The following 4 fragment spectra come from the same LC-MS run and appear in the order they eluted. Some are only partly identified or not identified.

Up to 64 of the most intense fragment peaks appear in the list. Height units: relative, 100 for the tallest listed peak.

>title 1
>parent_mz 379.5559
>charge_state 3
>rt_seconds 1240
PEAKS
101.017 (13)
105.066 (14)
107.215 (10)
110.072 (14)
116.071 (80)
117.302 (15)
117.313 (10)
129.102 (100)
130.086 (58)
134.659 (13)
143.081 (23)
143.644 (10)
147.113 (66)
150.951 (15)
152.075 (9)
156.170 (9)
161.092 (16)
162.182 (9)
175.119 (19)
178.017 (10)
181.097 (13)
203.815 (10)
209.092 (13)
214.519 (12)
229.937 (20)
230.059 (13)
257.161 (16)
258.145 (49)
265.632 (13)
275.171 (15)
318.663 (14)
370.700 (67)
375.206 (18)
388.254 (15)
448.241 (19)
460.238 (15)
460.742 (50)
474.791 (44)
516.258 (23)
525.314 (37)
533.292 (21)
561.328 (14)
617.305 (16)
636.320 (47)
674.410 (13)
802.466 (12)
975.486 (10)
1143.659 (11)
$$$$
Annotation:
147.11,y1
275.17,y2
388.25,y3
474.79,y8 2+
525.31,y9 2+
636.32,b6
318.66,b6 2+
375.21,b7 2+
129.10,y1-H2O
130.09,y1-NH3
257.16,y2-H2O
258.15,y2-NH3
161.09,a2
448.24,internal-GRPH
110.07,Imm-H
Call: STGRPHIIQK
Estimated probability: 98%
Elemental formula: C49H85N17O14
Bonds covered: 6 of 9
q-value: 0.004
Precursor neutral mass: 1135.646 Da

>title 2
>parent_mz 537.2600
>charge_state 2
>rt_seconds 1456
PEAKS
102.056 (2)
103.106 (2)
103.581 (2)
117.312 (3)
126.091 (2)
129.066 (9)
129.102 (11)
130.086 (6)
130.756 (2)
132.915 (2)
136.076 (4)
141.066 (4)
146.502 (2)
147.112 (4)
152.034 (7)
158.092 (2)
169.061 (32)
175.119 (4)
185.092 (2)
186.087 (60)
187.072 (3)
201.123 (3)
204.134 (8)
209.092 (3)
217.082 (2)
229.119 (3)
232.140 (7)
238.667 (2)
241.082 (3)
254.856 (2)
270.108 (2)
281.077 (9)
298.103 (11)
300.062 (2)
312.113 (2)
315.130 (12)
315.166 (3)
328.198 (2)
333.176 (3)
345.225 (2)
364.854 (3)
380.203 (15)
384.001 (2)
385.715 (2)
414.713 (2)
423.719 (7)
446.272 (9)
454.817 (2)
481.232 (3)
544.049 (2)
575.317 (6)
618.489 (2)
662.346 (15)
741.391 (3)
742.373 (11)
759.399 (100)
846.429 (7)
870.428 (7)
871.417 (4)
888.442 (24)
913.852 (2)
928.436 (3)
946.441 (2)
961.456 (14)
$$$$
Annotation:
175.12,y1
232.14,y2
345.23,y3
446.27,y4
575.32,y5
662.35,y6
759.40,y7
380.20,y7 2+
888.44,y8
186.09,b2
315.13,b3
328.20,y3-NH3
741.39,y7-H2O
742.37,y7-NH3
870.43,y8-H2O
871.42,y8-NH3
169.06,b2-NH3
298.10,b3-NH3
158.09,a2
185.09,internal-PS
217.08,internal-SE
102.06,Imm-E
Call: GQEPSETLGR
Estimated probability: 90%
Elemental formula: C43H72N14O18
Bonds covered: 8 of 9
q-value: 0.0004
Precursor neutral mass: 1072.505 Da
Apparently also in the isolation window: LDELRDEGK, 2+, precursor 537.77. Ions: y1 147.11, y2 204.13, b2 229.12, y3 333.18, y7 846.43, b8 928.44, y8 961.46

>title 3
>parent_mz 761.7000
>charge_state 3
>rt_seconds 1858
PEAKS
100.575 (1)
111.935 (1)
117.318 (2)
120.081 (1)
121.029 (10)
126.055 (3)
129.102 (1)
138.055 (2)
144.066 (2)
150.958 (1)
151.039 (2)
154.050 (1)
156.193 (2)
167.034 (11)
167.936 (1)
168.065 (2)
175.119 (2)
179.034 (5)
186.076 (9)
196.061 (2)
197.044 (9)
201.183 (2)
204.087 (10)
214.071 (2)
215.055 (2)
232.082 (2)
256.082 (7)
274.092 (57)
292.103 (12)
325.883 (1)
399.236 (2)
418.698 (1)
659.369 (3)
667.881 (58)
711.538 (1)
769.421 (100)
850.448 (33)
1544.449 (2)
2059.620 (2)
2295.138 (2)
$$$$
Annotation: none
Call: unknown
Precursor neutral mass: 2282.078 Da

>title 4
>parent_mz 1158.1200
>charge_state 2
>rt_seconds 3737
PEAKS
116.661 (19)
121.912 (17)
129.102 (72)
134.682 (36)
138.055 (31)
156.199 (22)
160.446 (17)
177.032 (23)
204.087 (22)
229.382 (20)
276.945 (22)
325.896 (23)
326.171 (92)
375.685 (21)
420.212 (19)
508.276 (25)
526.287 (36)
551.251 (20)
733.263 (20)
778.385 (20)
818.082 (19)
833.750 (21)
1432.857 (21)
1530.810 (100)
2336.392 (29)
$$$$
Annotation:
420.21,y4
551.25,y5
778.39,y7
1530.81,y15
326.17,b3
526.29,b5
129.10,y1-H2O
508.28,b5-H2O
Call: DPLVTMKPGTGTLIINIMSEGK
Estimated probability: 90%
Elemental formula: C101H175N25O32S2
Bonds covered: 6 of 21
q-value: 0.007
Precursor neutral mass: 2314.225 Da

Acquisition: The sample was prepared from Homo sapiens. Sample conditions: material: cerebrospinal fluid. Peptides were produced with trypsin as the protease. Acquired on Q Exactive HF.